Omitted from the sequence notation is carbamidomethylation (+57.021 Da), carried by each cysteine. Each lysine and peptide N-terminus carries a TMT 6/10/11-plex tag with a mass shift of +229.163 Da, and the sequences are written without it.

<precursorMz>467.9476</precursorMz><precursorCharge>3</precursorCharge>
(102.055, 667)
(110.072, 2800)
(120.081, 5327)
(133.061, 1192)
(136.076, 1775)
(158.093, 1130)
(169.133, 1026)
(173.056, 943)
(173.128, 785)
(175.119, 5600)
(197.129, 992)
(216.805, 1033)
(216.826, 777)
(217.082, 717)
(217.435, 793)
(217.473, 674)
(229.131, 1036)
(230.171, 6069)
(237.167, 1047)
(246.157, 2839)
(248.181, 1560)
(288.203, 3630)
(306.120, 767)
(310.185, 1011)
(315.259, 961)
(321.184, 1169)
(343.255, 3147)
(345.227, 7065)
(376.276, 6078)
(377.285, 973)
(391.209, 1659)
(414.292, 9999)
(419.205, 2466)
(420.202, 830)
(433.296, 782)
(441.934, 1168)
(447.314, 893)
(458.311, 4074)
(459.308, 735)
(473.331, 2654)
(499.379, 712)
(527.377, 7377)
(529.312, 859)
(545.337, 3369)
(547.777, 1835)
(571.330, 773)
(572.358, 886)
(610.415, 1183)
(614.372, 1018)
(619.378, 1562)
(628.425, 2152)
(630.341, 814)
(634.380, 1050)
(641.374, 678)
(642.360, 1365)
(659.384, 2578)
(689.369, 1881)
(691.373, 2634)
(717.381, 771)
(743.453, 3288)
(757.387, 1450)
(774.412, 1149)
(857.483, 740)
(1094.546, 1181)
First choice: IALTDNSLVAR
Assignment confidence: 99%
Formula: C58[13C]4H109N16[15N]O19
Precursor error: +1.4 ppm
Explained intensity: 52%
Bonds covered: 10 of 10
Fragment ions: y1-17 = 158.093, y1 = 175.119, int(TD) = 217.082, y2-17 = 229.131, whole tag = 230.171, y2 = 246.157, a1 = 315.259, b1 = 343.255, y3 = 345.227, b2 = 414.292, y4 = 458.311, a3 = 499.379, b3 = 527.377, y5 = 545.337, b4-18 = 610.415, b4 = 628.425, y6-18 = 641.374, y6-17 = 642.360, y6 = 659.384, b5 = 743.453, y7-17 = 757.387, y7 = 774.412

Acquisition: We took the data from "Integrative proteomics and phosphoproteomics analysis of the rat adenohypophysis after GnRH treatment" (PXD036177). The sample under study is from Rattus norvegicus. The sample: material: adenohypophysis; multiplexed conditions: negative control and GnRH (gonadorelin) treated. Enzyme used for proteolysis: trypsin. The peptide ions were fragmented by HCD; the mass spectrometer was Q Exactive HF.